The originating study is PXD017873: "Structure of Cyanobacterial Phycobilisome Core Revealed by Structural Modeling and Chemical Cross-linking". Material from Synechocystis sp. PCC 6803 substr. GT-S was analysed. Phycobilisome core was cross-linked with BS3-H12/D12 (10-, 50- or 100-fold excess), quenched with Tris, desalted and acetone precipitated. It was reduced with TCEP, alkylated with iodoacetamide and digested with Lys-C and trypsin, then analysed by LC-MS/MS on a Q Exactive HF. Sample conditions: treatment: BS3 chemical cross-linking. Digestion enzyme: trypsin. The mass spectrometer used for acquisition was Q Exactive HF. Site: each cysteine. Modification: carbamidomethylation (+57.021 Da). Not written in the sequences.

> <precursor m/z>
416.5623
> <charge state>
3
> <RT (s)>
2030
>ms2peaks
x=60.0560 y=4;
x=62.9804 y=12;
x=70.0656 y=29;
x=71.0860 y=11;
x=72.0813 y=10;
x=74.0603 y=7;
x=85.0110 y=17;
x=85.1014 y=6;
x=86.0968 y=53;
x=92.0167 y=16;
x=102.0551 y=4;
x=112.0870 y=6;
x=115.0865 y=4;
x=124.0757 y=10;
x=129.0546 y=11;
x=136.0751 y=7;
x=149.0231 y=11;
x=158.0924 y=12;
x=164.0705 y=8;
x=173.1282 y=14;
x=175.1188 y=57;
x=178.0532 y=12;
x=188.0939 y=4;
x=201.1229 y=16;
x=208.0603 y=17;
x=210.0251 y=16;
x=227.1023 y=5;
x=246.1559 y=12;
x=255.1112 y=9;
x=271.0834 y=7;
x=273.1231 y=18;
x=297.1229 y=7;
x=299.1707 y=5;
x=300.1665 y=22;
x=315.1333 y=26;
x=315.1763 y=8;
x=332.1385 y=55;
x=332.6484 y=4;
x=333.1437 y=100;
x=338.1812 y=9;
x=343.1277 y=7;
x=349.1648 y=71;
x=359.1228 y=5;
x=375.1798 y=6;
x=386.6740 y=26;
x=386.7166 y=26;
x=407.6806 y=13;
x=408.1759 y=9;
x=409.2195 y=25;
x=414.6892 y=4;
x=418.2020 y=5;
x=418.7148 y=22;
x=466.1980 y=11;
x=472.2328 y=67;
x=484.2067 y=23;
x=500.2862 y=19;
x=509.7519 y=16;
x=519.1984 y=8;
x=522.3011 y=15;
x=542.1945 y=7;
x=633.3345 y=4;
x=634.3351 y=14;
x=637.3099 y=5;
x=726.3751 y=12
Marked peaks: 175.1188: y1 | 338.1812: y2 | 409.2195: y3 | 522.3011: y4 | 500.2862: b4 | 299.1707: b5(2+) | 726.3751: b6 | 158.0924: y1-17 | 633.3345: y5-18 | 70.0656: immonium P | 74.0603: immonium T | 86.0968: immonium L/I | 102.0551: immonium E | 112.0870: immonium R-17 | 136.0751: immonium Y
Putative peptide: IRTEPEIAYR
Confidence: 99%
Modifications: none
Calculated mass: 1246.6670 Da
Mass error: -1.5 ppm
Backbone bonds with an ion: 6 of 9
Taxon: Synechocystis sp.
Cleavage: one end was not made by the enzyme